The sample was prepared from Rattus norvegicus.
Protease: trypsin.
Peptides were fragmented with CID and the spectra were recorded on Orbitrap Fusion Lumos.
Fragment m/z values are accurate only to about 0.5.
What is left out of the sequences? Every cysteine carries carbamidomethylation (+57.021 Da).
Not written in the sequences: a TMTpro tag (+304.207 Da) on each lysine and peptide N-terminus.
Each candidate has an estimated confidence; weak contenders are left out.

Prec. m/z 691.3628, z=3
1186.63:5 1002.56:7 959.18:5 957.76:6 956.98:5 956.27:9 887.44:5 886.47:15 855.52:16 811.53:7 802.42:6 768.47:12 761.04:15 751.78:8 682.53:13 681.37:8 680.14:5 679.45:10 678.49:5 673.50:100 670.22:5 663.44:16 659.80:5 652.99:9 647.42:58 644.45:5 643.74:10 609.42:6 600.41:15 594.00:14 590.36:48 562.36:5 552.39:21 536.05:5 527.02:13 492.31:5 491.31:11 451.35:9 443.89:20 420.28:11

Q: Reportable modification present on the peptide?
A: No, none to report.

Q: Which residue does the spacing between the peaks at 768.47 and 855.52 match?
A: A residue mass of 87.03, that of serine (S), matches the observed gap of 87.05.

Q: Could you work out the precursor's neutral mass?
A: 2071.067 Da, i.e. (m/z − 1.00728) × 3.

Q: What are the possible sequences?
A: LCHGNPSFSSETK
How sure: 99%
Other candidates: none

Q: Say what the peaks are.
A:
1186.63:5 [y8] 1002.56:7 [y6] 959.18:5 [?] 957.76:6 [?] 956.98:5 [?] 956.27:9 [?] 887.44:5 [b5 13C] 886.47:15 [b5] 855.52:16 [y5] 811.53:7 [b12++] 802.42:6 [b12-H2O++] 768.47:12 [y4] 761.04:15 [b11++] 751.78:8 [b11-H2O++] 682.53:13 [?] 681.37:8 [y3] 680.14:5 [?] 679.45:10 [y10++] 678.49:5 [?] 673.50:100 [?] 670.22:5 [?] 663.44:16 [y3-H2O] 659.80:5 [?] 652.99:9 [b9++] 647.42:58 [?] 644.45:5 [?] 643.74:10 [b9-H2O++] 609.42:6 [b8++] 600.41:15 [b8-H2O++] 594.00:14 [y8++] 590.36:48 [?] 562.36:5 [?] 552.39:21 [y2] 536.05:5 [b7++] 527.02:13 [b7-H2O++] 492.31:5 [?] 491.31:11 [?] 451.35:9 [y1] 443.89:20 [b5++] 420.28:11 [?]

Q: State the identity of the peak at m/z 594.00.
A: Ion: y8++. m/z: 594.00. Corresponds to the last 8 residues (PSFSSETK), charge 2+.